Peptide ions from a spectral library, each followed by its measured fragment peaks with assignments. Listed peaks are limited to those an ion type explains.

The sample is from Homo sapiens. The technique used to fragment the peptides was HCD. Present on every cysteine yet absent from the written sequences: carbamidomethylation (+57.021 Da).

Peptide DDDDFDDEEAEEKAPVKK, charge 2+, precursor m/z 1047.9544
129.10 <43> <y1-H2O> / 147.11 <13> <y1> / 231.06 <25> <b2> /
275.21 <37> <y2> / 325.22 <13> <internal PVK> / 346.09 <21> <b3> /
461.11 <50> <b4> / 471.33 <100> <y4> / 493.15 <11> <internal DDDF> /
542.37 <49> <y5> / 580.19 <13> <a5> / 608.18 <21> <b5> /
670.46 <25> <y6> / 686.85 <13> <y12^2+> / 723.21 <16> <b6> /
799.50 <30> <y7> / 817.89 <42> <y14^2+> / 838.24 <13> <b7> /
875.41 <24> <y15^2+> / 928.55 <21> <y8> / 932.93 <32> <y16^2+> /
967.28 <12> <b8> / 990.44 <15> <y17^2+> / 999.58 <38> <y9> /
1038.95 <37> <precursor-H2O^2+> / 1039.45 <59> <precursor-NH3^2+> / 1128.62 <31> <y10> /
1257.67 <24> <y11> / 1296.40 <12> <b11> / 1372.70 <26> <y12> /
1487.71 <25> <y13> / 1606.56 <14> <b14-H2O> / 1624.58 <31> <b14> /
1820.70 <13> <b16> / 1821.70 <19> <b16 isotope>
Probability: 99%